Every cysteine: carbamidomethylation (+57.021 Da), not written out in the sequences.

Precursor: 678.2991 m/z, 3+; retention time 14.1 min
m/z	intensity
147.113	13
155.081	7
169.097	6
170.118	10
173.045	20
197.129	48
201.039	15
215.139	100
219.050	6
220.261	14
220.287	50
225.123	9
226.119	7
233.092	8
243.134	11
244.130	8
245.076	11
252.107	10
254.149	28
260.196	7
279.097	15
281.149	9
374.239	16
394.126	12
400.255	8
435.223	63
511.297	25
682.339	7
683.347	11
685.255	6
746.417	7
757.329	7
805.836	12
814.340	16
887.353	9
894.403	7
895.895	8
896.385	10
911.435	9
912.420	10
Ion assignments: 147.113 is y1 | 260.196 is y2 | 374.239 is y3 | 511.297 is y4 | 683.347 is y6 | 912.420 is y8 | 814.340 is y14²⁺ | 895.895 is y15²⁺ | 243.134 is b2 | 887.353 is b15²⁺ | 894.403 is y8-H2O | 805.836 is y14-NH3²⁺ | 225.123 is b2-H2O | 215.139 is a2 | 394.126 is int(YDD)
Candidate peptides:
  EIYDDENNKNDGN[+0.9840]HNIK (confidence 80%)
  EIYDDENN[+0.9840]KNDGNHNIK (confidence 5%)
  EIYDDEN[+0.9840]NKNDGNHNIK (confidence 5%)
From protein: acetate--CoA ligase (PF3D7_0627800, C6KTB4)
Residues: 38-54
Observed mass: 2031.875 Da

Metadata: The sample was taken from Plasmodium falciparum 3D7. Interaction partners of the Plasmodium falciparum RING-box protein Rbx1 were identified by Myc-Trap immunoprecipitation from parasites episomally expressing myc-tagged PfRbx1. Wild type D10 parasites processed the same way served as the control, with three experiments each. Sample conditions: genotype: episomal PfRbx1-myc expression; treatment: Myc-Trap immunoprecipitation; extract: anti-Myc immunoprecipitate eluate. Digestion: trypsin. Instrument = Q Exactive HF; fragmentation = HCD.